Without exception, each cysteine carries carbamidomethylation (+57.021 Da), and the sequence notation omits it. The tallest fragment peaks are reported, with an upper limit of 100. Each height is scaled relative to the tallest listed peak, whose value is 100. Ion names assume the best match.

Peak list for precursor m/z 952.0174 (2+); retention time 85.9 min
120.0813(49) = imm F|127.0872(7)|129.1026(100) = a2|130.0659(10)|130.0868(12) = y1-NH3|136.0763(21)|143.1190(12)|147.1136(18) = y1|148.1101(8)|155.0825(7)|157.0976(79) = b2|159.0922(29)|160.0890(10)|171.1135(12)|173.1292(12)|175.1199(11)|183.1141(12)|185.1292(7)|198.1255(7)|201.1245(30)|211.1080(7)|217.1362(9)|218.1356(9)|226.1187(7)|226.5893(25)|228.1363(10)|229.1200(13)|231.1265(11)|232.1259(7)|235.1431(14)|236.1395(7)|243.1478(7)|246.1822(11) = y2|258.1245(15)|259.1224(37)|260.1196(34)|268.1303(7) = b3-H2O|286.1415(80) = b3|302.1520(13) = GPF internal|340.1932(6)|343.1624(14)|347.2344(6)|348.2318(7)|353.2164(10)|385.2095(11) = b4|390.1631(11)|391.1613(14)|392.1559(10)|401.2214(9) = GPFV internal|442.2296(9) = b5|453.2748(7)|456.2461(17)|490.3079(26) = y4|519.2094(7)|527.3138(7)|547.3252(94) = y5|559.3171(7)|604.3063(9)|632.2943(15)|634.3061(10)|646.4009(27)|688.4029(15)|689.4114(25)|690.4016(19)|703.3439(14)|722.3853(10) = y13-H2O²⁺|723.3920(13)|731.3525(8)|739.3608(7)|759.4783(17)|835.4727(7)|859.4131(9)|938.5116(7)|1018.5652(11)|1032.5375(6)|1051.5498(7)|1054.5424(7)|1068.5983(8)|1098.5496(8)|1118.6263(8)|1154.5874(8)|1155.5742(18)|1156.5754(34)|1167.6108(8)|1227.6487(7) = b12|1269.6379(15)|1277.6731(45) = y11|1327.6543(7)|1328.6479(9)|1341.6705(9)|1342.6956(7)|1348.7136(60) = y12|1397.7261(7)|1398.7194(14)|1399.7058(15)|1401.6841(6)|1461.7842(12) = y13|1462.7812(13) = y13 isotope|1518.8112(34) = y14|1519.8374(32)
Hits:
1. GVEVGLAHGFFLEGPFVK (prob. 75%)
2. another sequence or form (prob. 25%)

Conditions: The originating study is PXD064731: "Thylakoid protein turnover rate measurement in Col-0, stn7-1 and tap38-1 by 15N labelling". This one is from Arabidopsis thaliana. Sample conditions: strain: Col-0; genotype: wild type; treatment: 15N metabolic labelling. Digestion: trypsin. Spectra were acquired by HCD fragmentation; the instrument was Orbitrap Exploris 240.